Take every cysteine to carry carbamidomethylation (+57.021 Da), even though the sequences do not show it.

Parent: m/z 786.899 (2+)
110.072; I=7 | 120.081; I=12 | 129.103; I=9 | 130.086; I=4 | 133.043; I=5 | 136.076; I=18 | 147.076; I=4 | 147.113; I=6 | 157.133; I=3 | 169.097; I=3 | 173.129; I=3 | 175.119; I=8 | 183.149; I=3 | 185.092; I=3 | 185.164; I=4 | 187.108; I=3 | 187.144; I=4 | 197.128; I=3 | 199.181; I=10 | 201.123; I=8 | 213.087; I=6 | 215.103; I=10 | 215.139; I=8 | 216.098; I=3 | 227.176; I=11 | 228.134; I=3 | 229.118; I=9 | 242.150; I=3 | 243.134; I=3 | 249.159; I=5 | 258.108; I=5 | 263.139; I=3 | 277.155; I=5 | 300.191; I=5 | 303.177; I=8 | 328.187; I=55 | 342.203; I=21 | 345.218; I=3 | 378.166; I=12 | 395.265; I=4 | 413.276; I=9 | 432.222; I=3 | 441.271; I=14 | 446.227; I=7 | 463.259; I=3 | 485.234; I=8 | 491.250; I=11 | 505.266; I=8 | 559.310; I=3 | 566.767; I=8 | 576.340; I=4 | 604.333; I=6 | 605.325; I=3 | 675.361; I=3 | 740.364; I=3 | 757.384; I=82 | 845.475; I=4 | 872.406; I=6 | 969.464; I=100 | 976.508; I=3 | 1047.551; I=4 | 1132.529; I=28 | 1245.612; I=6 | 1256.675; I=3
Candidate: VDLLYPDPVEEQR (99%)
Modified residues: none; Formula: C70H109N17O24; Theoretical neutral mass: 1571.7831 Da; Intensity explained: 76%; Backbone bonds with an ion: 9 of 12; Measured neutral mass: 1571.783 Da; Residues whose order the peaks leave open: V1-D2, P8-E10
Annotation:
136.08	imm Y
175.12	y1
185.09	PD-CO internal
187.11	a2
197.13	PV internal
199.18	LL-CO internal
201.12	DL-CO internal
213.09	PD internal
215.10	b2
227.18	LL internal
229.12	DL internal
249.16	LY-CO internal
258.11	EQ internal
277.16	LY internal
300.19	a3
303.18	y2
328.19	b3
342.20	DLL internal
413.28	a4
432.22	y3
441.27	b4
485.23	y8++
505.27	DLLY internal
566.77	y9++
576.34	a5
604.33	b5
740.36	y6-NH3
757.38	y6
872.41	y7
969.46	y8
1132.53	y9
1245.61	y10

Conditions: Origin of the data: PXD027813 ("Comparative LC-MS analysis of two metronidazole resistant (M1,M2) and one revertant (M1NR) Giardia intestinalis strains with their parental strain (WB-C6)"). Organism of origin: Giardia lamblia ATCC 50803. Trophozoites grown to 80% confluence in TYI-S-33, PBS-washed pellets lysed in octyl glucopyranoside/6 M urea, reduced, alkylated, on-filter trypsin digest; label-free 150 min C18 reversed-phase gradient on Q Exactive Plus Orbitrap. Recorded for this sample: material: trophozoite cells; medium: TYI-S-33; strain: WB-C6; genotype: parental, metronidazole sensitive. Proteolytic enzyme: trypsin. Acquisition details: instrument Q Exactive Plus, fragmentation HCD.